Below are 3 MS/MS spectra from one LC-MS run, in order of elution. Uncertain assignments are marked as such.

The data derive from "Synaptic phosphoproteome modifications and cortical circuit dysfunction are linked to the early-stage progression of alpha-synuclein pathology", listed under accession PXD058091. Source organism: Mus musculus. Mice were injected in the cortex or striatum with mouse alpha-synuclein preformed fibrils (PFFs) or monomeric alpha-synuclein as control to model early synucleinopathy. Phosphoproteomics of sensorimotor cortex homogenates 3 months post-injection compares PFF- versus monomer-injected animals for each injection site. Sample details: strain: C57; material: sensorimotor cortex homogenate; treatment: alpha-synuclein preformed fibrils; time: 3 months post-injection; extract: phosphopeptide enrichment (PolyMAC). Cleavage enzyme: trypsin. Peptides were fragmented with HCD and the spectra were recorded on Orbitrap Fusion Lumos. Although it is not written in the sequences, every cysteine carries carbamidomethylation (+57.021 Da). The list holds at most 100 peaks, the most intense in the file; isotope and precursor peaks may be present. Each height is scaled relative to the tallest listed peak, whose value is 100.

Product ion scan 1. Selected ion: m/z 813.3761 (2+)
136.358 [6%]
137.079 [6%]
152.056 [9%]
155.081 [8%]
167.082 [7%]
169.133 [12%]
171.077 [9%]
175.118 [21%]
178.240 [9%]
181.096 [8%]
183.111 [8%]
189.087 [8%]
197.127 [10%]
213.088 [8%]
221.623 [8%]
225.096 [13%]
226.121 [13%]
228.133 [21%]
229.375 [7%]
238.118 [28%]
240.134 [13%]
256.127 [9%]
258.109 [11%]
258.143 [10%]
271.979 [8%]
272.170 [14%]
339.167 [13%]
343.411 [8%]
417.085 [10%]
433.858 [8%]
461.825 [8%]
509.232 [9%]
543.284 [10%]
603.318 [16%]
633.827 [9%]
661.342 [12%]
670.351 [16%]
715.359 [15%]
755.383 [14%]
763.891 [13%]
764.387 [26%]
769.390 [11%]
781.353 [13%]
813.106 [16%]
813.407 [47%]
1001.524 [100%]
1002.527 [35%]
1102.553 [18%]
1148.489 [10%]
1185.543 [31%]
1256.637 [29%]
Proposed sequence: STT(ph)PGTPSTIETTPR, 0.95
Peak labels:
175.118 y1
272.170 y2
603.318 y5
1001.524 y9
1102.553 y10
1256.637 y12
189.087 b2
543.284 y10-NH3 2+
670.351 y13-H3PO4 2+
171.077 b2-H2O
764.387 p-H3PO4 2+
238.118 internal-PGT-H2O
256.127 internal-PGT
1002.527 y9 iso1

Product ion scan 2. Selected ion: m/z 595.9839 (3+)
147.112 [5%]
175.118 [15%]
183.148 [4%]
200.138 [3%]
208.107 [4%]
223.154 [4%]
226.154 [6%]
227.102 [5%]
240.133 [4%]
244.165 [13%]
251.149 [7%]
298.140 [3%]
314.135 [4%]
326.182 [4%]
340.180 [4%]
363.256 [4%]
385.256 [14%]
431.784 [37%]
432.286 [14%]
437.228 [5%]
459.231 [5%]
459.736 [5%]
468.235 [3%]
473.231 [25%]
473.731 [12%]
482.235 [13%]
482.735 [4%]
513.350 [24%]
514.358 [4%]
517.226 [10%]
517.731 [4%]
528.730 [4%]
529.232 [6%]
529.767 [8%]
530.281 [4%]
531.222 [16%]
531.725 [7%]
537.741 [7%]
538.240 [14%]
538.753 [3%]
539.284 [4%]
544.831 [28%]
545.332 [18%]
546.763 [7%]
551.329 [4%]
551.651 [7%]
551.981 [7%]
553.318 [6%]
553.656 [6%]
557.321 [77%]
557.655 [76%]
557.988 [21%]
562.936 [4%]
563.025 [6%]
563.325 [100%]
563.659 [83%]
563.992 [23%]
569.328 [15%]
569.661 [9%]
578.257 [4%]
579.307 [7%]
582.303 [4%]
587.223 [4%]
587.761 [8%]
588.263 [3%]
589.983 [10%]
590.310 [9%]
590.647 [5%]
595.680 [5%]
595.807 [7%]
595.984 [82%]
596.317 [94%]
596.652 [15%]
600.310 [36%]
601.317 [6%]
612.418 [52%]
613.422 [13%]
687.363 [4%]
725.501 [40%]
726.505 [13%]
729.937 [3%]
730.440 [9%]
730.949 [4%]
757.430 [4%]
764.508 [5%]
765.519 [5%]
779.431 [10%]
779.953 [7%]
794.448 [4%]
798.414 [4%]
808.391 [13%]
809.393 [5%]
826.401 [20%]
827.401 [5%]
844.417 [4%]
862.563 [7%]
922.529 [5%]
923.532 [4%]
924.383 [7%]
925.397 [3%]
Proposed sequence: RTSVSS(ph)PEHLVKPLR, 0.70; RTSVS(ph)SPEHLVKPLR, 0.25
Peak labels, assuming the first:
175.118 y1
385.256 y3
513.350 y4
612.418 y5
725.501 y6
363.256 y6 2+
862.563 y7
431.784 y7 2+
544.831 y9 2+
924.383 b8
531.222 b9 2+
587.761 b10 2+
600.310 b6-H3PO4
826.401 b8-H3PO4
482.235 b9-H3PO4 2+
757.430 b14-H3PO4 2+
563.325 p-H3PO4 3+
589.983 p-H2O 3+
590.310 p-NH3 3+
595.984 p 3+
223.154 internal-HL-CO
226.154 internal-KP
227.102 internal-PE
251.149 internal-HL
432.286 y7 2+ iso1
482.735 b9-H3PO4 2+ iso1
514.358 y4 iso1
531.725 b9 2+ iso1
545.332 y9 2+ iso1
563.659 p-H3PO4 3+ iso1
563.992 p-H3PO4 3+ iso2
588.263 b10 2+ iso1
590.647 p-NH3 3+ iso1
596.317 p 3+ iso1
596.652 p 3+ iso2
601.317 b6-H3PO4 iso1
613.422 y5 iso1
726.505 y6 iso1
827.401 b8-H3PO4 iso1

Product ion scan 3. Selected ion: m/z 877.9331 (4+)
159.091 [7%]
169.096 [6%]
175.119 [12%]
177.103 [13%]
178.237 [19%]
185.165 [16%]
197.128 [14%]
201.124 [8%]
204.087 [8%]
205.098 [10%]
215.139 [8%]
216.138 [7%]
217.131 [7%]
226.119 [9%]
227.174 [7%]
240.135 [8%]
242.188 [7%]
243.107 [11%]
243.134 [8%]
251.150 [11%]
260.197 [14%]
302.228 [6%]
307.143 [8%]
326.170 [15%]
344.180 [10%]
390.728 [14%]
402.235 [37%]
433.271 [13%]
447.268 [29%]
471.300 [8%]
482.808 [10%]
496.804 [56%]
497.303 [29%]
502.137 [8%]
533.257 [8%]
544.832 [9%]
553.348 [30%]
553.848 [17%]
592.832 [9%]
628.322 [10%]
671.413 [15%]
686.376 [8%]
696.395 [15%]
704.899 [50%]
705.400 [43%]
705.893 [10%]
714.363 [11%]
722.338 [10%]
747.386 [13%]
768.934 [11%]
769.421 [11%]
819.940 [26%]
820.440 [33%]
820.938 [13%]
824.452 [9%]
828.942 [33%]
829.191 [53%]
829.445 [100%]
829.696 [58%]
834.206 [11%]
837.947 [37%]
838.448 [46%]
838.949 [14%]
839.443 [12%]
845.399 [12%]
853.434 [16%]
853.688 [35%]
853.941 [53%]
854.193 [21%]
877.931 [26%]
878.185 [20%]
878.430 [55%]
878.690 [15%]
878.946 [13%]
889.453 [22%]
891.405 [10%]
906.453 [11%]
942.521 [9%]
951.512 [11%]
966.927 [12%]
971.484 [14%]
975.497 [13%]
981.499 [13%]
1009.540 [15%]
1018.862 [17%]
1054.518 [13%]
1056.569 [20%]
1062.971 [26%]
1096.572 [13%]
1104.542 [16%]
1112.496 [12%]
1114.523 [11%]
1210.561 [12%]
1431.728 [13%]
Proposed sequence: RRPTPATLVLTSDQS(ph)S(ph)PEIDEDRIPNSLLK, 0.85
Peak labels:
260.197 y2
671.413 y6
592.832 y10 2+
819.940 y14 2+
390.728 b7 2+
447.268 b8 2+
496.804 b9 2+
553.348 b10 2+
704.899 b13 2+
768.934 b14 2+
242.188 y2-H2O
544.832 b10-NH3 2+
696.395 b13-NH3 2+
853.434 p-H3PO4 4+
877.931 p 4+
497.303 b9 2+ iso1
553.848 b10 2+ iso1
705.400 b13 2+ iso1
820.440 y14 2+ iso1
820.938 y14 2+ iso2
853.688 p-H3PO4 4+ iso1
853.941 p-H3PO4 4+ iso2
854.193 p-H3PO4 4+ iso3
878.185 p 4+ iso1
878.430 p 4+ iso2